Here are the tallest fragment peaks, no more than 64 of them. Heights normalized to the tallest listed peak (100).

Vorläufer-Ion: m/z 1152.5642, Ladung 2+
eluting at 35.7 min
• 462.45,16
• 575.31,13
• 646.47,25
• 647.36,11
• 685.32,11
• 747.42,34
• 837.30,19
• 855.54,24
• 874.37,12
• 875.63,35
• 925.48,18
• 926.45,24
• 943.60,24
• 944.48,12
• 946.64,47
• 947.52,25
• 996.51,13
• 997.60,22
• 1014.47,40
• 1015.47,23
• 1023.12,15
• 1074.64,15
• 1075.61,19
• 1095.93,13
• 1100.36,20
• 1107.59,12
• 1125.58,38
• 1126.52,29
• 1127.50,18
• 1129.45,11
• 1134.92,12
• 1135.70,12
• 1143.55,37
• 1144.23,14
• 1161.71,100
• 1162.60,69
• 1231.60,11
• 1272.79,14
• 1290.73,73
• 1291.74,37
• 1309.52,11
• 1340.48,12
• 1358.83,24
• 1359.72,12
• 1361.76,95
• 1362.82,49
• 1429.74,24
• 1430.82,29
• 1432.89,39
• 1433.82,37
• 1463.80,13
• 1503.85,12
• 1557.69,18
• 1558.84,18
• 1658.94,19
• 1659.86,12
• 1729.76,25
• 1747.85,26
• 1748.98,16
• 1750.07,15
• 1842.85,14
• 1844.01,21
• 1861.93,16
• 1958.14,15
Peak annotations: 1161.71 is y11 | 1361.76 is y13 | 1290.73 is y12 | 1162.60 is y11 iso1 | 1362.82 is y13 iso1 | 946.64 is y9 | 1014.47 is b10 | 1432.89 is y14 | 1125.58 is b11-H2O | 1433.82 is y14 iso1 | 1291.74 is y12 iso1 | 875.63 is y8 | 747.42 is y7 | 1126.52 is b11-H2O iso1 | 1747.85 is y17 | 1729.76 is b17 | 947.52 is y9 iso1 | 646.47 is y6 | 926.45 is b9-NH3 | 855.54 is b8-NH3 | 1429.74 is b14 | 943.60 is b9 | 1358.83 is b13 | 1015.47 is b10 iso1 | 997.60 is b10-NH3 | 1844.01 is y18-NH3 | 1658.94 is b16 | 1557.69 is b15 | 1558.84 is b15 iso1 | 925.48 is b9-H2O | 1748.98 is y17 iso1 | 462.45 is y4 | 1074.64 is y10 | 1958.14 is b19 | 1842.85 is b18 | 1272.79 is y12-H2O | 996.51 is b10-H2O | 575.31 is y5 | 1503.85 is y15 | 1359.72 is b13 iso1 | 944.48 is b9 iso1 | 1659.86 is b16 iso1 | 647.36 is y6 iso1
Best candidate: DNITIDEAAAESQAQTALDSLK, confident, 99%
Modifications: none; Molecular formula: C95H158N26O40; Precursor error: +0.4 ppm; Share of listed intensity explained: 79%; Backbone bonds with an ion: 14 of 21; Neutral mass: 2303.114 Da; Order not fixed by the main ion series: D1-I5, D6-E7, S20-K22

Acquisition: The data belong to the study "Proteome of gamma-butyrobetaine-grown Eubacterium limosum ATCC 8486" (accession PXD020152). The sample was prepared from Eubacterium limosum. The sample: strain: ATCC 8486; genome: CP019962.1; material: cells; treatment: gamma-butyrobetaine as growth substrate; dose: 50 mM; medium: defined anaerobic low salt medium. Protease used: trypsin. The instrument used was Orbitrap Fusion. MS2 resolution: low (0.5 m/z tolerance).